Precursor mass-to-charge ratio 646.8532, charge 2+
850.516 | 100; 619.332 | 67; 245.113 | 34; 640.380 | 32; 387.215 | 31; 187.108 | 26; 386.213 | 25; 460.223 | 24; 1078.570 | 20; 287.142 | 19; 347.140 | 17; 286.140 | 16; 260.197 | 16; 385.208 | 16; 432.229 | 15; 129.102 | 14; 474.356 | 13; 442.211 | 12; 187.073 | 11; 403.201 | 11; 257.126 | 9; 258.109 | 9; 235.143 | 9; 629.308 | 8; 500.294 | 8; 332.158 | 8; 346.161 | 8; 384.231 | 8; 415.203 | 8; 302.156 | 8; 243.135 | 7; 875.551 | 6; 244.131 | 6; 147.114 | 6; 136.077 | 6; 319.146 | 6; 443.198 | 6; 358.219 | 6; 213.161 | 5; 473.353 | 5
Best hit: GEAGQPLPSPALR, 90%
PTMs: none
Theoretical neutral mass: 1291.6884 Da
Mass error: +2.6 ppm
Matched intensity: 24%
Backbone bonds with an ion: 4 of 12
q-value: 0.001
Source protein: Copper-exporting P-type ATPase (SAMN02745219_00061, A0A1M6A907)
Neutral mass: 1291.692 Da
What each peak is:
ion	m/z
b(2)	187.07
int. AGQ	257.13
b(3)	258.11
y(6)	640.38
y(8)	850.52

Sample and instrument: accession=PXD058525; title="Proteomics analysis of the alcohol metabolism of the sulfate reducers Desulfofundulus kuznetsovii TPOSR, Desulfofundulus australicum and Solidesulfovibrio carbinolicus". The sample: organism: Desulfofundulus kuznetsovii; strain: TPOSR; material: cells; genotype: wild type; treatment: electron donor: butanol; dose: 5 mM; medium: sulfate basal medium with cobalt and vitamin B12; time: mid-exponential phase; setting: 55 °C. The digest was prepared with trypsin. Recorded with HCD fragmentation (instrument: Orbitrap Exploris 480).